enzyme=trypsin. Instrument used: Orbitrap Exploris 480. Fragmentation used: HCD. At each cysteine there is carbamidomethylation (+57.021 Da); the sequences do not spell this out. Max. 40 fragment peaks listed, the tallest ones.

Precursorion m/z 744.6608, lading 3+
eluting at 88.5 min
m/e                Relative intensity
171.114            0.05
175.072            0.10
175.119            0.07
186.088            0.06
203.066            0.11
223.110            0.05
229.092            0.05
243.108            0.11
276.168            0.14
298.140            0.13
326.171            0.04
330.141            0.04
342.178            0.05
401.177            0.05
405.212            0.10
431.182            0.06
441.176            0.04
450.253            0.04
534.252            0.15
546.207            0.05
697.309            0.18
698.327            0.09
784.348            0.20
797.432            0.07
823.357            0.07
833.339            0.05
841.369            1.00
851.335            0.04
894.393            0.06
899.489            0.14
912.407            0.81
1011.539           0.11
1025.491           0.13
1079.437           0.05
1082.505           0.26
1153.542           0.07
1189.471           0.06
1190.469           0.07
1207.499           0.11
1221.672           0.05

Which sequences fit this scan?
DSLDDGFTGGNAGLAGSYEETR
Confidence: 99%

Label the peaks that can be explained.
y1 = 175.12, y2 = 276.17, y3 = 405.21, y4 = 534.25, y5 = 697.31, y6 = 784.35, y7 = 841.37, y8 = 912.41, y9 = 1025.49, y10 = 1082.51, y11 = 1153.54, b2 = 203.07, b4 = 431.18, b5 = 546.21, b8 = 851.34, b11 = 1079.44, b13 = 1207.50, y7-H2O = 823.36, y8-H2O = 894.39, b3-H2O = 298.14, b8-H2O = 833.34, b13-H2O = 1189.47, b13-NH3 = 1190.47, a2 = 175.07, int. GL = 171.11, int. NA = 186.09, int. GGN = 229.09, int. GNA = 243.11, int. TGGN = 330.14